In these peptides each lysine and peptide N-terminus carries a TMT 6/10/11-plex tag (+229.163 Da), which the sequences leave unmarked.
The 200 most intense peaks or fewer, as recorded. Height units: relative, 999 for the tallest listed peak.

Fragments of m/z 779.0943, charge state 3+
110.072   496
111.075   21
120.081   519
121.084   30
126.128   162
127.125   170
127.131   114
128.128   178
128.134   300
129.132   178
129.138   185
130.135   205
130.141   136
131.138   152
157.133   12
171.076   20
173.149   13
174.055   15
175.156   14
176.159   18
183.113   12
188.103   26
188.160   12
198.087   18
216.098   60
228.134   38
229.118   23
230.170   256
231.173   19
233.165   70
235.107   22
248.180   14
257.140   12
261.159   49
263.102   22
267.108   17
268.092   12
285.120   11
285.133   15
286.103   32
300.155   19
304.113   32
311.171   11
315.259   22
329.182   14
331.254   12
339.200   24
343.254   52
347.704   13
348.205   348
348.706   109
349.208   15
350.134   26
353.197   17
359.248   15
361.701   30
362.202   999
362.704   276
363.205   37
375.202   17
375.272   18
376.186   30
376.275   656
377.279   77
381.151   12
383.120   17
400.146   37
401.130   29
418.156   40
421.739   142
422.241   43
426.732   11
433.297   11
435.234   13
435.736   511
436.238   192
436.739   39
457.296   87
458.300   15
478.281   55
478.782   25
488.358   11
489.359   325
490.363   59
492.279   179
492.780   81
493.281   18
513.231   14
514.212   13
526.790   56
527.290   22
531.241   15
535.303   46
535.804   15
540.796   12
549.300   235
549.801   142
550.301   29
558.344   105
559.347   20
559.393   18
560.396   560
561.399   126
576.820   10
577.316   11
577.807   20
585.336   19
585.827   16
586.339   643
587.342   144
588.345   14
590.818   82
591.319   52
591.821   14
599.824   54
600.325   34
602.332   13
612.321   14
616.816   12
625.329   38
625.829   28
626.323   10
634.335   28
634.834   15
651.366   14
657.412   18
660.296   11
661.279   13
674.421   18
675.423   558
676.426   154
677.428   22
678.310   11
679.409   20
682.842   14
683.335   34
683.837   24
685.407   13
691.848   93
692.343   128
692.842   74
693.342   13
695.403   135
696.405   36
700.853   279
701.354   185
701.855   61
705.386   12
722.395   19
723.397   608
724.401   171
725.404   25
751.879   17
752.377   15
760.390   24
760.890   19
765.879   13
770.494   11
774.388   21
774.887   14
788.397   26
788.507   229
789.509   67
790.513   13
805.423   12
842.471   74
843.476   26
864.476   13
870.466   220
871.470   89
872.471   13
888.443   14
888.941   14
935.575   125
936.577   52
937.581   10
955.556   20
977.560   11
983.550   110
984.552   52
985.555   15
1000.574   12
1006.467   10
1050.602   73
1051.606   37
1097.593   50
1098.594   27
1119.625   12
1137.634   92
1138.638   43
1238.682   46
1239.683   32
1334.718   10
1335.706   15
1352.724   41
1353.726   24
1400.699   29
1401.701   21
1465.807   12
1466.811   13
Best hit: LNEHFLNTSDFLDAIK
Certainty: 0.99
Alternatives: none
Error: -0.6 ppm | Share of listed intensity explained: 88% | Bond coverage: 15 of 15 | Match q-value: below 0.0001 | Source protein: Isocitrate dehydrogenase [NADP] (IDH2, A0A5F5PUT8) | Precursor neutral mass: 2334.261 Da | Order not shown by the fragments: none
Interpreted peaks:
- 110.072: imm(H)
- 111.075: imm(H) M+1
- 120.081: imm(F)
- 121.084: imm(F) M+1
- 126.128: reporter
- 127.125: reporter
- 127.131: reporter
- 128.128: reporter
- 128.134: reporter
- 129.132: reporter
- 129.138: reporter
- 130.135: reporter
- 130.141: reporter
- 131.138: reporter
- 188.103: NT-CO internal
- 198.087: NT-H2O internal
- 216.098: NT internal
- 228.134: LN internal
- 229.118: LD internal
- 230.170: cleaved tag
- 231.173: cleaved tag M+1
- 233.165: FL-CO internal
- 235.107: DF-CO internal
- 257.140: HF-CO internal
- 261.159: FL internal
- 263.102: DF internal
- 267.108: EH internal
- 285.133: HF internal
- 286.103: TSD-H2O internal
- 300.155: LDA internal
- 304.113: TSD internal
- 311.171: LNT-H2O internal
- 315.259: a1
- 329.182: LNT internal
- 343.254: b1
- 350.134: SDF internal
- 353.197: b4-H2O 2+
- 359.248: y1-NH3
- 362.202: b4 2+
- 362.704: b4 2+ M+1
- 363.205: b4 2+ M+2
- 375.202: FLN internal
- 376.186: DFL internal
- 376.275: y1
- 377.279: y1 M+1
- 381.151: NEH internal
- 418.156: NTSD internal
- 426.732: b5-H2O 2+
- 435.736: b5 2+
- 436.238: b5 2+ M+1
- 436.739: b5 2+ M+2
- 457.296: b2
- 458.300: b2 M+1
- 489.359: y2
- 490.363: y2 M+1
- 492.279: b6 2+
- 492.780: b6 2+ M+1
- 493.281: b6 2+ M+2
- 549.300: b7 2+
- 549.801: b7 2+ M+1
- 550.301: b7 2+ M+2
- 558.344: a3
- 559.347: a3 M+1
- 560.396: y3
- 561.399: y3 M+1
- 586.339: b3
- 587.342: b3 M+1
- 588.345: b3 M+2
- 590.818: b8-H2O 2+
- 591.319: b8-H2O 2+ M+1
- 591.821: b8-H2O 2+ M+2
- 599.824: b8 2+
- 600.325: b8 2+ M+1
- 634.335: b9-H2O 2+
- 634.834: b9-H2O 2+ M+1
- 657.412: y4-H2O
- 675.423: y4
- 676.426: y4 M+1
- 677.428: y4 M+2
- 691.848: b10-H2O 2+
- 692.343: b10-NH3 2+
- 692.842: b10-NH3 2+ M+1
- 693.342: b10-NH3 2+ M+2
- 695.403: a4
- 696.405: a4 M+1
- 700.853: b10 2+
- 701.354: b10 2+ M+1
- 701.855: b10 2+ M+2
- 705.386: b4-H2O
- 723.397: b4
- 724.401: b4 M+1
- 725.404: b4 M+2
- 765.879: b11-NH3 2+
- 770.494: y5-H2O
- 774.388: b11 2+
- 774.887: b11 2+ M+1
- 788.507: y5
- 789.509: y5 M+1
- 790.513: y5 M+2
- 842.471: a5
- 843.476: a5 M+1
- 870.466: b5
- 871.470: b5 M+1
- 872.471: b5 M+2
- 888.443: b13 2+
- 888.941: b13 2+ M+1
- 935.575: y6
- 936.577: y6 M+1
- 937.581: y6 M+2
- 955.556: a6
- 983.550: b6
- 984.552: b6 M+1
- 985.555: b6 M+2
- 1050.602: y7
- 1051.606: y7 M+1
- 1097.593: b7
- 1098.594: b7 M+1
- 1119.625: y8-H2O
- 1137.634: y8
- 1138.638: y8 M+1
- 1238.682: y9
- 1239.683: y9 M+1
- 1334.718: y10-H2O
- 1335.706: y10-NH3
- 1352.724: y10
- 1353.726: y10 M+1
- 1400.699: b10
- 1401.701: b10 M+1
- 1465.807: y11
- 1466.811: y11 M+1

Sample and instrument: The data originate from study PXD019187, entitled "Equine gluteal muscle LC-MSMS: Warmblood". Sample from Equus caballus. Conditions of this sample: strain: Warmblood; material: gluteus medius muscle; mixed groups: myofibrillar myopathy and control horses in one TMT10 set; extract: RIPA buffer protein extract, tryptic peptides. The protease used was trypsin. Instrument of acquisition: Q Exactive HF.